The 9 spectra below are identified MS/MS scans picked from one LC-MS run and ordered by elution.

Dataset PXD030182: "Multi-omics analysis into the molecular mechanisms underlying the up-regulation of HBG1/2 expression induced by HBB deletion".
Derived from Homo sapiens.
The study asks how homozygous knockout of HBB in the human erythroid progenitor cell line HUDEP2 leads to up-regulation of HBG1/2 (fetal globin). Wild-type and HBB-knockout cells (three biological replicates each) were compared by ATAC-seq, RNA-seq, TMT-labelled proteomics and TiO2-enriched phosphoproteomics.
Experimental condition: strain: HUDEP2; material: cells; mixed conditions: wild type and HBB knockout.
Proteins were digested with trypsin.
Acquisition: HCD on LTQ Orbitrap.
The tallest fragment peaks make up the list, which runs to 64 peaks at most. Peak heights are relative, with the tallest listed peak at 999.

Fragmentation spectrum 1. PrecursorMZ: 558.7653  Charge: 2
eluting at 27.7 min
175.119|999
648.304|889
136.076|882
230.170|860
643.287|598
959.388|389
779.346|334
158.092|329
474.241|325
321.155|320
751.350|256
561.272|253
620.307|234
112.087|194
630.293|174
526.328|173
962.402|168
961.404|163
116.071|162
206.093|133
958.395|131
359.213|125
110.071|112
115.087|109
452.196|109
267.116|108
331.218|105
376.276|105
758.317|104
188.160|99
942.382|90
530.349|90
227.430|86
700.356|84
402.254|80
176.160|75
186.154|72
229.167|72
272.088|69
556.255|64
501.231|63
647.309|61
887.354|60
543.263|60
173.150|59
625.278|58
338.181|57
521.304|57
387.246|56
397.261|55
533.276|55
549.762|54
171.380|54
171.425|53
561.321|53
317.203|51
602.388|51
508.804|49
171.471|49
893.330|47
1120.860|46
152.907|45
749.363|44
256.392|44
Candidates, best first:
- (tmt)-EDSSMYR, probability 0.99
Theoretical neutral mass: 1115.5120 Da | Intensity explained: 68% | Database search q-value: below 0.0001 | From protein: Polyphosphoinositide phosphatase (FIG4, Q92562) | Protein positions: 893-899
Ions assigned: immonium R-NH3 112.087, immonium Y 136.076, y(1)-NH3 158.092, y(1) 175.119, tag ion 230.170, y(2)-NH3 321.155, a(1) 331.218, y(2) 338.181, b(1) 359.213, y(3)-NH3 452.196, b(2) 474.241, a(3) 533.276, b(3)-H2O 543.263, precursor-H2O++ 549.762, y(4) 556.255, b(3) 561.272, a(4) 620.307, y(5)-H2O 625.278, b(4)-H2O 630.293, y(5) 643.287, b(4) 648.304, a(5) 751.350, y(6) 758.317, b(5) 779.346

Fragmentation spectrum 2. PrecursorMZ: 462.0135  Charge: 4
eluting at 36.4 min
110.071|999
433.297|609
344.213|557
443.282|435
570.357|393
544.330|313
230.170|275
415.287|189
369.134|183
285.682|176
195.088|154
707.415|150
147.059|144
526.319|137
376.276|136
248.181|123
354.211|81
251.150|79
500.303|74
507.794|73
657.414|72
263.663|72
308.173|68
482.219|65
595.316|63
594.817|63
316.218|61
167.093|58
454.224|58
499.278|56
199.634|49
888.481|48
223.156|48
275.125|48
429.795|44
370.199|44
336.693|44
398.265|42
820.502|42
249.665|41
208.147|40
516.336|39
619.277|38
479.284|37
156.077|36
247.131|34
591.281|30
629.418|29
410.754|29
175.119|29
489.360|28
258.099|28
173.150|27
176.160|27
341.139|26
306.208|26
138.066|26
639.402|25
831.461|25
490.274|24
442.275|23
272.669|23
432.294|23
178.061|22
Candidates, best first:
- [+229.1629]-NVTLC[+71.0371]GHLHHGK[+229.1629], probability 0.90
From protein: 116 kDa U5 small nuclear ribonucleoprotein component (EFTUD2, Q15029) | Protein positions: 131-142
Ions assigned: immonium H 110.071, internal-GH-CO 167.093, internal-GH 195.088, internal-HL-CO 223.156, tag ion 230.170, internal-HH-CO 247.131, internal-HL 251.150, internal-HH 275.125, y(3)++ 285.682, internal-GHL 308.173, a(1) 316.218, b(1) 344.213, y(4)++ 354.211, internal-C[+71.0371]GH 369.134, y(1) 376.276, y(5)++ 410.754, a(2) 415.287, y(2) 433.297, b(2) 443.282, y(6)++ 479.284, internal-LC[+71.0371]GH 482.219, y(7)-NH3++ 499.278, y(7)++ 507.794, a(3) 516.336, b(3)-H2O 526.319, b(3) 544.330, y(3) 570.357, y(8)++ 594.817, y(8)++ iso1 595.316, a(4) 629.418, b(4)-H2O 639.402, b(4) 657.414, y(4) 707.415, y(5) 820.502, b(5) 831.461, b(6) 888.481

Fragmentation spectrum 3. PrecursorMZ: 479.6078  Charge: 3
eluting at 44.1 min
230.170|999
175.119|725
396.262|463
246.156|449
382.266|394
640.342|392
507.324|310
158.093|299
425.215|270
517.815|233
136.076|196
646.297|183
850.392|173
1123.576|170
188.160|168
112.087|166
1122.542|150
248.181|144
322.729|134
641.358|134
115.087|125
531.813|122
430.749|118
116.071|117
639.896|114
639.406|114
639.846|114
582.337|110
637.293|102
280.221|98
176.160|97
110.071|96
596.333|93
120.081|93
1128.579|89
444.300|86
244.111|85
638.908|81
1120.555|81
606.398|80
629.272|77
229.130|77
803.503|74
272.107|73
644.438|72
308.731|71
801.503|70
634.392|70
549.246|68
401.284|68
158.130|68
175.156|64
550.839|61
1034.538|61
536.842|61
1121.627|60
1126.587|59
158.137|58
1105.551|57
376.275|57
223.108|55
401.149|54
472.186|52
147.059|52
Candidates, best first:
- [+229.1629]-K[+229.1629]GFPC[+71.0371]EAR, probability 0.90
From protein: Huntingtin (HTT, P42858) | Protein positions: 2967-2974
Ions assigned: immonium R-NH3 112.087, immonium F 120.081, y(1)-NH3 158.093, y(1) 175.119, y(2)-NH3 229.130, tag ion 230.170, y(2) 246.156, b(2)++ 322.729, b(3)++ 396.262, internal-PC[+71.0371]E 401.149, internal-PC[+71.0371]EA 472.186, b(5)++ 531.813, y(4) 549.246, b(6)++ 596.333, y(5)-NH3 629.272, y(5) 646.297, y(7) 850.392

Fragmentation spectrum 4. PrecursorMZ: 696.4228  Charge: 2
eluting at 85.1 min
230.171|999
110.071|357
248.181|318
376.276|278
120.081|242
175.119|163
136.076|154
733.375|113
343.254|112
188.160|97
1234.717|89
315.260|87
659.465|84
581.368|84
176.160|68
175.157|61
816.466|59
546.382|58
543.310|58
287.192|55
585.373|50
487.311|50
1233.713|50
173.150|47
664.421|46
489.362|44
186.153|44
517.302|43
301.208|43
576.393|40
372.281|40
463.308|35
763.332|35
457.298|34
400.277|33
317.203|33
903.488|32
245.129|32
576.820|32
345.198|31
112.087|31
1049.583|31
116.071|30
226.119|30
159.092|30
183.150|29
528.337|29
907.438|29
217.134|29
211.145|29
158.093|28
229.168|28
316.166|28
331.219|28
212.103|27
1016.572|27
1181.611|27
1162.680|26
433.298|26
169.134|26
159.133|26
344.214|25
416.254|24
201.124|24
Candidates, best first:
- [+229.1629]-LC[+71.0371]TDLGLK[+229.1629], probability 0.90
From protein: Intraflagellar transport protein 88 homolog (IFT88, Q13099) | Protein positions: 697-704
Ions assigned: tag ion 230.171, a(1) 315.260, b(1) 343.254, y(1) 376.276, y(2) 489.362, b(2) 517.302, y(3) 546.382, y(4) 659.465, b(4) 733.375, b(6) 903.488, b(7) 1016.572, y(7) 1049.583

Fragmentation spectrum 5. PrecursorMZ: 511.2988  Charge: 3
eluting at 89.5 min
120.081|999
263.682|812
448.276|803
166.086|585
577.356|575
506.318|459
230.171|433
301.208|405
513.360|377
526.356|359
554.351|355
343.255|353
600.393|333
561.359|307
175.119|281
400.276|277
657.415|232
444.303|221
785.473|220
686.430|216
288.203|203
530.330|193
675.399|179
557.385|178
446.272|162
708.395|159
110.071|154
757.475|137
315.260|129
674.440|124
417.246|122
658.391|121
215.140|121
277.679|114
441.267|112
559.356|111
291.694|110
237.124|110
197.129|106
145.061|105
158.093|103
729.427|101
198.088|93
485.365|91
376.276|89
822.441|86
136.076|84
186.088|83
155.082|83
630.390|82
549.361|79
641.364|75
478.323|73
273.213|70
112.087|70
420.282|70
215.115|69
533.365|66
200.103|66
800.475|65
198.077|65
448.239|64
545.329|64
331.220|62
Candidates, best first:
- (tmt)-AFLNQAQIELR, probability 0.99
Theoretical neutral mass: 1530.8721 Da | Intensity explained: 35% | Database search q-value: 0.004 | From protein: Dual specificity tyrosine-phosphorylation-regulated kinase 1B (DYRK1B, Q9Y463) | Protein positions: 147-157
Ions assigned: immonium R-NH3 112.087, immonium F 120.081, y(1)-NH3 158.093, y(1) 175.119, tag ion 230.171, a(1) 273.213, y(2) 288.203, b(1) 301.208, y(3) 417.246, a(2) 420.282, b(2) 448.276, y(4) 530.330, a(3) 533.365, b(3) 561.359, y(5)-NH3 641.364, y(5) 658.391, b(4) 675.399, y(6) 729.427

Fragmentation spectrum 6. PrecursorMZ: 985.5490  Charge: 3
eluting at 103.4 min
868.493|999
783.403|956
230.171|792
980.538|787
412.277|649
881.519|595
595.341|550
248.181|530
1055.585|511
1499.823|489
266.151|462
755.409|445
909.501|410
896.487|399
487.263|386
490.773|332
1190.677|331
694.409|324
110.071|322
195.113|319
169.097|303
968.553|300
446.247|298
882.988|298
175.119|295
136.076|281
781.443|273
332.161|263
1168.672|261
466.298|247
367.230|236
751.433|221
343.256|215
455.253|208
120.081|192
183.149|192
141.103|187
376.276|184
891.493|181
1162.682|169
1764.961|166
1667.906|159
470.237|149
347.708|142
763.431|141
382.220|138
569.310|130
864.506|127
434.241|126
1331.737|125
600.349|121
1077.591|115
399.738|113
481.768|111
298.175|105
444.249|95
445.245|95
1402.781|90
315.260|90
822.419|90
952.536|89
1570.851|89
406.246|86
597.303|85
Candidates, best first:
- (tmt)-HVEVSQAPLPPAPAYLSSPLALPSQR, probability 0.99
Theoretical neutral mass: 2953.6228 Da | Intensity explained: 69% | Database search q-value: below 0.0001 | From protein: NF-kappa-B essential modulator (IKBKG, Q9Y6K9) | Protein positions: 360-385
Ions assigned: immonium H 110.071, immonium Y 136.076, internal-AP-CO 141.103, internal-AP 169.097, y(1) 175.119, internal-PP 195.113, tag ion 230.171, internal-PPA 266.151, b(3)++ 298.175, internal-PAY 332.161, b(4)++ 347.708, b(1) 367.230, b(5)-H2O++ 382.220, internal-PPAPA 434.241, internal-PAYL 445.245, b(6)-H2O++ 446.247, b(6)++ 455.253, b(2) 466.298, y(4)-NH3 470.237, b(7)-H2O++ 481.768, y(4) 487.263, b(7)++ 490.773, b(3) 595.341, internal-PPAPAY 597.303, y(5) 600.349, b(4) 694.409, b(5)-H2O 763.431, b(5) 781.443, y(8) 881.519, y(17)++ 882.988, b(6)-H2O 891.493, b(6) 909.501, a(7) 952.536, y(9) 968.553, b(7) 980.538, y(10) 1055.585, b(8) 1077.591, a(9) 1162.682, y(11) 1168.672, b(9) 1190.677, y(12) 1331.737, y(13) 1402.781, y(14) 1499.823, y(15) 1570.851, y(16) 1667.906, y(17) 1764.961

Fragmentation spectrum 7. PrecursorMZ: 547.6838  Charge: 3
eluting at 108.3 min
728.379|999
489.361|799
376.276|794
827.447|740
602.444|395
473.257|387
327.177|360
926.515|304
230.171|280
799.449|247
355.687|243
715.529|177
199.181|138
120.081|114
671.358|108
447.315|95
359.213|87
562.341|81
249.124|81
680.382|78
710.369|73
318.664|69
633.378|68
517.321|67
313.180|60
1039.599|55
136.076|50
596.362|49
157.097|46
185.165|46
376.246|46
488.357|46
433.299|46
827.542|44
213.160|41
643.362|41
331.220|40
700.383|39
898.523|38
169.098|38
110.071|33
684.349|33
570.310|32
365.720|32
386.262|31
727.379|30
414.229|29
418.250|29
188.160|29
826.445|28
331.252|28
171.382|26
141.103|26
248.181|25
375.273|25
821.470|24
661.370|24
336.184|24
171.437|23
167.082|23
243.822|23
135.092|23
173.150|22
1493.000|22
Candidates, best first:
- (tmt)-ENPTGVVLLLK(tmt), probability 0.99
Theoretical neutral mass: 1640.0278 Da | Intensity explained: 71% | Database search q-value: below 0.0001
Ions assigned: internal-GV 157.097, internal-VL-CO 185.165, internal-VL 213.160, tag ion 230.171, a(1) 331.220, b(1) 359.213, y(1) 376.276, b(2) 473.257, y(2) 489.361, b(3) 570.310, y(3) 602.444, a(4) 643.362, b(4) 671.358, a(5) 700.383, b(5)-H2O 710.369, y(4) 715.529, b(5) 728.379, a(6) 799.449, b(6) 827.447, a(7) 898.523, b(7) 926.515, b(8) 1039.599

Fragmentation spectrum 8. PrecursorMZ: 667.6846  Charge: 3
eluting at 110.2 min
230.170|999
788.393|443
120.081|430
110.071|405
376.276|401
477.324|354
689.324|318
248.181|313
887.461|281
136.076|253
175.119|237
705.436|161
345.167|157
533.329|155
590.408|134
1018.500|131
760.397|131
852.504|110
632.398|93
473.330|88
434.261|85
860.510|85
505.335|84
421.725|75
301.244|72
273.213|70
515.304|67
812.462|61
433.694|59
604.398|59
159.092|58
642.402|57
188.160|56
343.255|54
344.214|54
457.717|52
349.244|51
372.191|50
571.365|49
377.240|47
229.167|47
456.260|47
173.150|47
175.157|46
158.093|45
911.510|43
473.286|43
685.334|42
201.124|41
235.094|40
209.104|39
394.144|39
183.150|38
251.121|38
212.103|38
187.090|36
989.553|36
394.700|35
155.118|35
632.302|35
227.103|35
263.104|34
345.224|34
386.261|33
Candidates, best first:
- [+229.1629]-NC[+71.0371]NGVVMMFDITK[+229.1629], probability 0.90
From protein: Rab-like protein 6 (RABL6, Q3YEC7) | Protein positions: 139-151
Ions assigned: immonium F 120.081, tag ion 230.170, b(1) 344.214, y(1) 376.276, internal-MFD 394.144, y(2) 477.324, y(3) 590.408, b(3) 632.302, b(4) 689.324, y(4) 705.436, a(5) 760.397, b(5) 788.393, y(5) 852.504, b(6) 887.461, b(7) 1018.500

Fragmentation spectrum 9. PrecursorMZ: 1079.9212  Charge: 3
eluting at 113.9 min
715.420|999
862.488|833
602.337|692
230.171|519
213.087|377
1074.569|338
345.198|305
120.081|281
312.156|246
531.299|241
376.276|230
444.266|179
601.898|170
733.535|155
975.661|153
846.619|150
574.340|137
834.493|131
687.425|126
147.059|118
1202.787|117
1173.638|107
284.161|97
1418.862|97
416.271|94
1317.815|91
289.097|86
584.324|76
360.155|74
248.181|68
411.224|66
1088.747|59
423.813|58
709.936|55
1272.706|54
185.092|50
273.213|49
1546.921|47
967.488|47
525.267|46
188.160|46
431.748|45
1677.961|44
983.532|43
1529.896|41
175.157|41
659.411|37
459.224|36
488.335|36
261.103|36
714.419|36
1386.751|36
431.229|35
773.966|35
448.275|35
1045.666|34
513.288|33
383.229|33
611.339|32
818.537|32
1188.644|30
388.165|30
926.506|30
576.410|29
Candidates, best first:
- [+229.1629]-DVSALFPDVVNC[+71.0371]MQTDNLELK[+229.1629]K[+229.1629], probability 0.90
From protein: AP-1 complex subunit beta-1 (AP1B1, Q10567) | Protein positions: 46-67
Ions assigned: immonium F 120.081, internal-PD-CO 185.092, internal-PD 213.087, tag ion 230.171, internal-NC[+71.0371]-CO 261.103, internal-NC[+71.0371] 289.097, internal-PDV 312.156, b(1) 345.198, internal-FPD 360.155, y(1) 376.276, internal-VNC[+71.0371] 388.165, internal-PDVV 411.224, a(2) 416.271, y(3)++ 423.813, b(2) 444.266, internal-FPDV 459.224, y(4)++ 488.335, b(3)-H2O 513.288, internal-PDVVN 525.267, b(3) 531.299, a(4) 574.340, b(4)-H2O 584.324, y(6)++ 601.898, b(4) 602.337, y(7)++ 659.411, a(5) 687.425, y(8)++ 709.936, b(5) 715.420, y(2) 733.535, y(9)++ 773.966, a(6) 834.493, y(3) 846.619, b(6) 862.488, y(11)++ 926.506, y(4) 975.661, y(12)++ 983.532, b(8) 1074.569, y(5) 1088.747, b(9) 1173.638, y(16)++ 1188.644, y(6) 1202.787, b(10) 1272.706, y(7) 1317.815, b(11) 1386.751, y(8) 1418.862, y(9)-NH3 1529.896, y(9) 1546.921, y(10) 1677.961